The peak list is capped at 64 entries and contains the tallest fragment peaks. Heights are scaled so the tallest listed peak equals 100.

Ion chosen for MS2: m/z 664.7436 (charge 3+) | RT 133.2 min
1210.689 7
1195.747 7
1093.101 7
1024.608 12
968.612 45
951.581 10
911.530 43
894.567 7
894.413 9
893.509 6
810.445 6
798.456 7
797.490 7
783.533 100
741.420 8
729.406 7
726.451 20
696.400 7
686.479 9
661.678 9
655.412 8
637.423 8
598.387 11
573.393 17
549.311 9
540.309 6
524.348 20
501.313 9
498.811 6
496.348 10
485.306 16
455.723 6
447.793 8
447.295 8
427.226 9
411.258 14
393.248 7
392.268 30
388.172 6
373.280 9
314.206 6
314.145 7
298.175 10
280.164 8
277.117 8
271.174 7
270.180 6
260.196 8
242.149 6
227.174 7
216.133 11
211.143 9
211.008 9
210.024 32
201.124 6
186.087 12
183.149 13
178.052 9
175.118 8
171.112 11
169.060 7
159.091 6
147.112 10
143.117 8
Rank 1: SKVAVLGAAGGIGQPLSLLLK
How sure: very high, 99%
PTMs: none; Bond coverage: 14 of 20; Measured neutral mass: 1991.209 Da; Residues whose order the peaks leave open: S1-K2, V3-V5, G13-Q14, S17-L18
Peaks accounted for: int. VA-CO 143.117 | y1 147.112 | int. VA 171.112 | int. PL-CO 183.149 | int. GQ 186.087 | int. LS 201.124 | int. PL 211.143 | b2 216.133 | int. LL 227.174 | int. LGA 242.149 | y2 260.196 | int. VAV 270.180 | b3-NH3 298.175 | int. LSL 314.206 | y3 373.280 | y7++ 392.268 | int. PLSL 411.258 | y8-H2O++ 447.295 | y8-H2O++ M+1 447.793 | b5 485.306 | y5 573.393 | b6 598.387 | int. PLSLLL 637.423 | b7 655.412 | y6 686.479 | b8 726.451 | y7 783.533 | b9 797.490 | b11-H2O 893.509 | y8-NH3 894.567 | b11 911.530 | y9-NH3 951.581 | y9 968.612 | b12 1024.608 | y12 1195.747

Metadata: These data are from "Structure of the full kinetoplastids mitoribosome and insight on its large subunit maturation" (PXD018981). Species listed for the study: Leishmania tarentolae and Trypanosoma cruzi cruzi. Proteins were digested with trypsin. Acquisition was done on Q Exactive.